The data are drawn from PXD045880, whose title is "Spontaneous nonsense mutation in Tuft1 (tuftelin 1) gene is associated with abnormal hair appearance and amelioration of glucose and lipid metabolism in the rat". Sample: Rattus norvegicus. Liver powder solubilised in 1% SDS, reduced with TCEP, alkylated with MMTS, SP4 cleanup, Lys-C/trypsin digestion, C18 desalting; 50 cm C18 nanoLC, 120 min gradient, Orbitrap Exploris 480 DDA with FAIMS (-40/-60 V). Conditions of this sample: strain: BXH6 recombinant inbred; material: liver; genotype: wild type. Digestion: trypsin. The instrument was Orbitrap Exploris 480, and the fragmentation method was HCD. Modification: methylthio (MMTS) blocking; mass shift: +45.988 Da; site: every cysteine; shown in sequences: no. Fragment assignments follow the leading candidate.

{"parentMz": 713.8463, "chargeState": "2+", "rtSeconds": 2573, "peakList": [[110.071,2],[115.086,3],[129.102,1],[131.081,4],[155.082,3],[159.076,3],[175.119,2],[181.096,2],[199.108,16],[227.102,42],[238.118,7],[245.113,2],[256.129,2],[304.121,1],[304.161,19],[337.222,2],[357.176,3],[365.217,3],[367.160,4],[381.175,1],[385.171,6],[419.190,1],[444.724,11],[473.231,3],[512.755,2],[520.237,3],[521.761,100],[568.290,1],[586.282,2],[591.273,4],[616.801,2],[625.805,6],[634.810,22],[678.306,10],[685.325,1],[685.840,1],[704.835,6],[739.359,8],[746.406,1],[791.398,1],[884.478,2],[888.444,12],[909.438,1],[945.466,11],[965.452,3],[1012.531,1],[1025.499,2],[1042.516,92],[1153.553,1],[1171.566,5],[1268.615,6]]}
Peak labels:
175.119  y1
304.161  y2
419.190  y3
520.237  y4
591.273  y5
678.306  y6
791.398  y7
888.444  y8
444.724  y8++
945.466  y9
473.231  y9++
1042.516  y10
521.761  y10++
1171.566  y11
586.282  y11++
1268.615  y12
634.810  y12++
685.325  y13++
159.076  b2
256.129  b3
385.171  b4
1025.499  y10-NH3
512.755  y10-H2O++
1153.553  y11-H2O
625.805  y12-H2O++
238.118  b3-H2O
367.160  b4-H2O
131.081  a2
357.176  a4
704.835  precursor-H2O++
155.082  PG internal
181.096  TP-H2O internal
199.108  TP internal
227.102  PE internal
365.217  PGPL internal
381.175  PEPG internal
Best candidate: GTPEPGPLSATDER 99%
Mods: none
Elemental formula: C59H95N17O24
Monoisotopic mass: 1425.6736 Da
Precursor error: +3.1 ppm
Protein: Aspartyl aminopeptidase (Dnpep, A6JW17)
Residues: 207-220
Taxon: Rattus norvegicus
Precursor neutral mass: 1425.678 Da